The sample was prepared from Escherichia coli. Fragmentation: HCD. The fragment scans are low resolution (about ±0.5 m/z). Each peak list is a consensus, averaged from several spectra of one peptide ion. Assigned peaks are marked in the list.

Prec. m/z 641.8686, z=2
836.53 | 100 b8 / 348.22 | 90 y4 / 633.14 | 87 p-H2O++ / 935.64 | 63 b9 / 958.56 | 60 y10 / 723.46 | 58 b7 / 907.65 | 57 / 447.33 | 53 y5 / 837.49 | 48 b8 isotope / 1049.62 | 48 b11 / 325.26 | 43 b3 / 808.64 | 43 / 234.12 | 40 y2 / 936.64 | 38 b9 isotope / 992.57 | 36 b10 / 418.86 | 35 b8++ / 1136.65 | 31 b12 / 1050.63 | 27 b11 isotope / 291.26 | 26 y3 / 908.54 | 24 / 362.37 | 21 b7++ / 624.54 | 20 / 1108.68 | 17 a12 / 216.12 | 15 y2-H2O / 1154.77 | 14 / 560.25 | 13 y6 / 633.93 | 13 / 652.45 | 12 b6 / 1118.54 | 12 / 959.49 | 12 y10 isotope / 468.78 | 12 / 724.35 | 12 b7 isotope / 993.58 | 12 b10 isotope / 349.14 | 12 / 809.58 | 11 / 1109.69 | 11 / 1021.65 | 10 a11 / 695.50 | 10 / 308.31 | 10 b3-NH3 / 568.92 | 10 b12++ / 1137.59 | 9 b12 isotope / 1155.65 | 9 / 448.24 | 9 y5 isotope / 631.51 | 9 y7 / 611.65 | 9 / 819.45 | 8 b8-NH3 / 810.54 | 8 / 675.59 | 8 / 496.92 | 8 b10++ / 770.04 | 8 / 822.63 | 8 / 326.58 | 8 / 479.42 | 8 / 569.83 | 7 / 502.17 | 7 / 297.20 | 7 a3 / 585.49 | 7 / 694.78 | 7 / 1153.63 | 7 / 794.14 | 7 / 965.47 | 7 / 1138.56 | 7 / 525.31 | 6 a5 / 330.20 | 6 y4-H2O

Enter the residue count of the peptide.
It contains 13 residues.

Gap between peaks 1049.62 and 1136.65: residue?
A gap of 87.03 fits serine (S), residue mass 87.03.

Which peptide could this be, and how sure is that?
PARPMVAIVGGSK
Match confidence: firm, 99%

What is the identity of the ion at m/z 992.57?
m/z 992.57 = b10; the first 10 residues (PARPMVAIVG), charge 1+.

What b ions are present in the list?
b3, b6, b7, b8, b9, b10, b11 and b12.